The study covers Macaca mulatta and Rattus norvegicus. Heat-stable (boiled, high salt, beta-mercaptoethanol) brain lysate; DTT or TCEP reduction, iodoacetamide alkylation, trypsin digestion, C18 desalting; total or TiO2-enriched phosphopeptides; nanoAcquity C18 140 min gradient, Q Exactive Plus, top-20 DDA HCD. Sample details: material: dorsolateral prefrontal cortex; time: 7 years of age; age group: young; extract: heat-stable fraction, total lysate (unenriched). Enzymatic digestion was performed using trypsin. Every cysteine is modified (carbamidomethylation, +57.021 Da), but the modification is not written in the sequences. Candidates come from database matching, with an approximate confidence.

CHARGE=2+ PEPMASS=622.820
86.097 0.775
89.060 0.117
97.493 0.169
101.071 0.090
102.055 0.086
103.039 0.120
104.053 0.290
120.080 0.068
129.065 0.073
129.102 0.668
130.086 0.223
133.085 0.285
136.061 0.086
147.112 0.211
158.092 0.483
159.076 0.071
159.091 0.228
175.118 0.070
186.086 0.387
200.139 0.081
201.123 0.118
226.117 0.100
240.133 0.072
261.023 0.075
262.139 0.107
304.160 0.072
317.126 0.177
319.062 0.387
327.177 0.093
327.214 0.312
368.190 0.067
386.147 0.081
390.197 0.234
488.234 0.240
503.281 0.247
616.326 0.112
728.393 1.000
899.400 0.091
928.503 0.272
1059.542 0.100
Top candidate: NAMSLPQLNEK
Chance of being right: 0.99
Close rivals: none
Modifications: none
Molecular formula: C52H89N15O18S
Intensity explained: 65%
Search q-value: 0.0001
Measured neutral mass: 1243.625 Da
Labelled peaks: 86.097 -> immonium L/I; 101.071 -> immonium Q; 102.055 -> immonium E; 104.053 -> immonium M; 129.102 -> y1-H2O; 130.086 -> y1-NH3; 147.112 -> y1; 158.092 -> a2; 186.086 -> b2; 201.123 -> int SL; 226.117 -> int PQ; 317.126 -> b3; 386.147 -> b4-H2O; 390.197 -> y3; 503.281 -> y4; 728.393 -> y6; 928.503 -> y8; 1059.542 -> y9